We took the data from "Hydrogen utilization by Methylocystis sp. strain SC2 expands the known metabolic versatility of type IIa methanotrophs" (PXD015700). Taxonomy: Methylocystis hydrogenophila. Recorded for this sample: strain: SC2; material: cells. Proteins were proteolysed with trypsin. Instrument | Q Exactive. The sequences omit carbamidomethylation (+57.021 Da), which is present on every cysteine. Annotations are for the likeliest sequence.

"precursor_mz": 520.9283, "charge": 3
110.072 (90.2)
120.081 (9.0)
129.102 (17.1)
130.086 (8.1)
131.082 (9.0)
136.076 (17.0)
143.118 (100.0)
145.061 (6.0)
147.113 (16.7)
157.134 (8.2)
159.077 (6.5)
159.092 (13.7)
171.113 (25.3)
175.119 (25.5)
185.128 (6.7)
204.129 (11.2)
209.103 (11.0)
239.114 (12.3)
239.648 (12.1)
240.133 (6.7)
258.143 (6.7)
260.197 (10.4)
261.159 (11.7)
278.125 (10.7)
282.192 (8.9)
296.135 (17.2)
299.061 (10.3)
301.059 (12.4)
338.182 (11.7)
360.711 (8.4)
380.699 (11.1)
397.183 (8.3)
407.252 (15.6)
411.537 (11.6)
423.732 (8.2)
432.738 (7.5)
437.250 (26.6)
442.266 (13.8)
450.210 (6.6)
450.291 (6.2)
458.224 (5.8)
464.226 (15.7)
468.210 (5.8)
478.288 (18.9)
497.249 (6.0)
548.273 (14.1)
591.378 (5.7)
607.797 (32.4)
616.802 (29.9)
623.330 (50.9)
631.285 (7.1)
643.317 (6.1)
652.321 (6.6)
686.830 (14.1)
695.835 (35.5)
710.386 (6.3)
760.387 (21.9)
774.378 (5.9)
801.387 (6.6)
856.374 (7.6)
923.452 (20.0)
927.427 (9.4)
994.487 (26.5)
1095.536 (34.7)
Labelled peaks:
175.119	y1+ +R
338.182	y2+ +Y
437.250	y3+ +V
623.330	y4+ +W
760.387	y5+ +H
380.699	y5++
923.452	y6+ +Y
994.487	y7+ +A
1095.536	y8+ +T
548.273	y8++
616.802	y9++ +H
652.321	y10++ +A
695.835	y11++ +S
464.226	y11+++
497.249	y12+++ +V
171.113	b2+ +AV
258.143	b3+ +S
801.387	b8+
607.797	y9-H2O++
643.317	y10-H2O++
686.830	y11-H2O++
240.133	b3-H2O+
143.118	a2+
131.082	SA-CO internal
159.077	SA internal
209.103	AH internal
239.114	HT internal
278.125	SAH-H2O internal
296.135	SAH internal
397.183	SAHT internal
110.072	imm(H)
136.076	imm(Y)
159.092	imm(W)
Potential peptides:
#1 AVSAHTAYHWVYR [firm]
Modified residues: none | Chemical formula: C73H101N21O18 | Cleavages seen: 12 of 12 | Neutral mass: 1559.763 Da | Order taken from the database: none